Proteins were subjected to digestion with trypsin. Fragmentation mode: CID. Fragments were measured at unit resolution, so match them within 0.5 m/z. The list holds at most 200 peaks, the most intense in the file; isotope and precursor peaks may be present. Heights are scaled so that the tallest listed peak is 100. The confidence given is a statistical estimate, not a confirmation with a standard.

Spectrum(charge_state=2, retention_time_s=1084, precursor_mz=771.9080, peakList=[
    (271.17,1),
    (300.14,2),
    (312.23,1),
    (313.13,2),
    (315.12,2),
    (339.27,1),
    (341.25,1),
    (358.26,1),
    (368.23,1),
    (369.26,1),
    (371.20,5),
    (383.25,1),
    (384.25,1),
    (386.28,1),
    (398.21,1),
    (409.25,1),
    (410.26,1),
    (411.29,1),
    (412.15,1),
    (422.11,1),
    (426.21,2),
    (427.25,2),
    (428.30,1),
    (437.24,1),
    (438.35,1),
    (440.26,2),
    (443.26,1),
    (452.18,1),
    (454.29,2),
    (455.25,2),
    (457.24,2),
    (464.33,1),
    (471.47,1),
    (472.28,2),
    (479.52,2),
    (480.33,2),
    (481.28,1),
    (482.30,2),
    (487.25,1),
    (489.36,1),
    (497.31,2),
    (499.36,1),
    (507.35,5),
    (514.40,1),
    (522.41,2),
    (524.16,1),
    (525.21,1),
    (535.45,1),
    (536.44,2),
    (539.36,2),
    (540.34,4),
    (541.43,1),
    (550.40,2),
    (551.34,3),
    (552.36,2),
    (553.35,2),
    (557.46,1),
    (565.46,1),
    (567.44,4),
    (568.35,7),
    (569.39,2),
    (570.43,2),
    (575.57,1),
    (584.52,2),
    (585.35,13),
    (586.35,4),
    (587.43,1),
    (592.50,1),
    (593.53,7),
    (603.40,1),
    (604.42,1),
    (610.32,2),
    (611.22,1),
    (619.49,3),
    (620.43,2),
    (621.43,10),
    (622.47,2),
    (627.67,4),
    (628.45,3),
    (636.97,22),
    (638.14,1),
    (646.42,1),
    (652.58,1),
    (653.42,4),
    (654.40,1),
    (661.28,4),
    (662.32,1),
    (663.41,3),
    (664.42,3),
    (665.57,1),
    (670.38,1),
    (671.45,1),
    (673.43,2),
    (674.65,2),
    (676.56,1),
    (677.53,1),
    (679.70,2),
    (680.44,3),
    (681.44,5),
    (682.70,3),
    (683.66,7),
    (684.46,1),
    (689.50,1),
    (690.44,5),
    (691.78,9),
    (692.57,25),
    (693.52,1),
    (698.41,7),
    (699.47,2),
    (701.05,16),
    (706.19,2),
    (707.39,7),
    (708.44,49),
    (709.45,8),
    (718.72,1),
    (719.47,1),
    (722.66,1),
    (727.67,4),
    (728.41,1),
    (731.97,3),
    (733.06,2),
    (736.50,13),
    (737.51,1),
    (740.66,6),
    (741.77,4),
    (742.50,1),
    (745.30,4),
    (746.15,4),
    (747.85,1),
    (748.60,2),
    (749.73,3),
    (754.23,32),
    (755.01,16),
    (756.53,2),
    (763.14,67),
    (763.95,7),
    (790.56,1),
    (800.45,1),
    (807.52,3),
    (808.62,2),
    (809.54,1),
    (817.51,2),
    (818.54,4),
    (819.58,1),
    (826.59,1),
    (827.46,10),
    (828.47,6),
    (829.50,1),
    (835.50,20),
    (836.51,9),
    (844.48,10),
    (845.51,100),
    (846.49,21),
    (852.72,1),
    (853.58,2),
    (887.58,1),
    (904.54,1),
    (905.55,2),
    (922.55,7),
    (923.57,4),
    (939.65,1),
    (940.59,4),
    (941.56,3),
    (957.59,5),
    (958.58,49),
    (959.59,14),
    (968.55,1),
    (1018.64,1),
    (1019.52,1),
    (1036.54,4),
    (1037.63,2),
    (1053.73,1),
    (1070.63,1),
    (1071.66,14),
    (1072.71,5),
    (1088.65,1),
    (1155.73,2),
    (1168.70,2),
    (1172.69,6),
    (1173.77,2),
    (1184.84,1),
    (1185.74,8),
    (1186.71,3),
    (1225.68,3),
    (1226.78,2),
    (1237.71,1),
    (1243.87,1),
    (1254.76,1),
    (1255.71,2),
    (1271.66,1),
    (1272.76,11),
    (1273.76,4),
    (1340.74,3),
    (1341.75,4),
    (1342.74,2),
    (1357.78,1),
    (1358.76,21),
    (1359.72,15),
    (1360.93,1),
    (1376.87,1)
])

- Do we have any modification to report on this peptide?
  Yes. Modification entry: a heavy SILAC label on K11 and a heavy SILAC label on R14.

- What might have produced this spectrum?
  AAQSNLIHSNK(+8)ADR(+10)
Posterior probability: 99%

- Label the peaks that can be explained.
  y2	300.14
y3	371.20
b5-NH3	455.25
b5	472.28
y4	507.35
b6-H2O	567.44
b6-NH3	568.35
b6-NH3 iso1	569.39
b6	585.35
b6 iso1	586.35
y5	621.43
y5 iso1	622.47
y11++	636.97
b7-H2O	680.44
b7-NH3	681.44
y6-H2O	690.44
b7	698.41
b7 iso1	699.47
y12++	701.05
y6	708.44
y6 iso1	709.45
y13++	736.50
p-H2O++	763.14
a8	807.52
b8-H2O	817.51
b8-NH3	818.54
b8-NH3 iso1	819.58
y7-H2O	827.46
b8	835.50
b8 iso1	836.51
y7	845.51
y7 iso1	846.49
b9	922.55
b9 iso1	923.57
y8-H2O	940.59
y8	958.58
y8 iso1	959.59
b10	1036.54
b10 iso1	1037.63
y9	1071.66
y9 iso1	1072.71
b11	1172.69
b11 iso1	1173.77
y10	1185.74
y10 iso1	1186.71
b12-H2O	1225.68
b12-H2O iso1	1226.78
y11	1272.76
y11 iso1	1273.76
b13-H2O	1340.74
b13-NH3	1341.75
b13-NH3 iso1	1342.74
b13	1358.76
b13 iso1	1359.72